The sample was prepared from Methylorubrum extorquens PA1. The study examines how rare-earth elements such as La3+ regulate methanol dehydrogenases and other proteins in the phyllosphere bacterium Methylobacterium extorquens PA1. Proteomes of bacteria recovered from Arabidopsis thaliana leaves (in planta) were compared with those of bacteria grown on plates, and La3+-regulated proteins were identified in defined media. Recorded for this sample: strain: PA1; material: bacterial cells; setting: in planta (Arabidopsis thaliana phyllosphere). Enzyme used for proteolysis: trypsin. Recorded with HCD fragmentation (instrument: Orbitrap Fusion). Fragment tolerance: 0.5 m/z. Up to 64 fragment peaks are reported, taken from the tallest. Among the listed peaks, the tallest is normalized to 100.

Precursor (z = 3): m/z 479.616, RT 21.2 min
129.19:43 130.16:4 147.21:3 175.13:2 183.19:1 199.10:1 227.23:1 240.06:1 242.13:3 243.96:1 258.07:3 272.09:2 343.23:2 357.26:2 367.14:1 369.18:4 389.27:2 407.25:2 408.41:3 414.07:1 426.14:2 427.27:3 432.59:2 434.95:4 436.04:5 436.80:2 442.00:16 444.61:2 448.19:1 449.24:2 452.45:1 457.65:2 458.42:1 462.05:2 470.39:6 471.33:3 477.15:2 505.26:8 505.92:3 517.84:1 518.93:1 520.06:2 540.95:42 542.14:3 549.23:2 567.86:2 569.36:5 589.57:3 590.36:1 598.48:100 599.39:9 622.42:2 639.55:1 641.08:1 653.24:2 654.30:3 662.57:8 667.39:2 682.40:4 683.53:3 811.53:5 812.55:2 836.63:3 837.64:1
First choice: LKDAGVTINRPPR
ID confidence: confident, 99%
Elemental formula: C62H109N21O18 | Share of listed intensity explained: 52% | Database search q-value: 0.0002 | Precursor neutral mass: 1435.826 Da
Annotation: y11 2+ = 598.48 | y10 2+ = 540.95 | y12 3+ = 442.00 | y9 2+ = 505.26 | y12 2+ = 662.57 | y3 = 369.18 | b2 = 242.13 | y7 2+ = 427.27 | b7 2+ = 343.23